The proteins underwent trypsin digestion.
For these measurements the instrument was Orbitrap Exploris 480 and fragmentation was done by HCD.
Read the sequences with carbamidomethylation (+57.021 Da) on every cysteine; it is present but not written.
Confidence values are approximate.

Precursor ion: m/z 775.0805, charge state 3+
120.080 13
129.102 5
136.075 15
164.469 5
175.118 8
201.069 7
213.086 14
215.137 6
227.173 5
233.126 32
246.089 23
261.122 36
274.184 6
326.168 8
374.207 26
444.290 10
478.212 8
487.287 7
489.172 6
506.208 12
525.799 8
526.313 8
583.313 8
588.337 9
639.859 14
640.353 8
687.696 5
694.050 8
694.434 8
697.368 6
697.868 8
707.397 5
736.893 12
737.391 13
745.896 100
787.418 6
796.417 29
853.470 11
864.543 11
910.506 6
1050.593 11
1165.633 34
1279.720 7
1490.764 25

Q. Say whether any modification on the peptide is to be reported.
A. Yes. On the peptide: deamidation on N11.

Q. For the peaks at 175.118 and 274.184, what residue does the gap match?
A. They sit 99.066 apart, and that matches valine (V) (residue mass 99.068).

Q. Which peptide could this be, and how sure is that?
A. MNPYILTPDLN[Deamidated]GEGLHIGIVR (90%)

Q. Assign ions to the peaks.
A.
imm Y	136.075
y1	175.118
PD internal	213.086
LT internal	215.137
IL internal	227.173
PY-CO internal	233.126
b2	246.089
PY internal	261.122
y2	274.184
PDL internal	326.168
PYI internal	374.207
y4	444.290
a4	478.212
PYIL internal	487.287
b4-NH3	489.172
b4	506.208
y10²⁺	525.799
y11²⁺	583.313
PYILT internal	588.337
y12²⁺	639.859
y6	694.434
y13²⁺	697.368
y13²⁺ M+1	697.868
y14-H2O²⁺	736.893
y14-NH3²⁺	737.391
y14²⁺	745.896
y15-H2O²⁺	787.418
y15²⁺	796.417
y8	864.543
y10	1050.593
y11	1165.633
y14	1490.764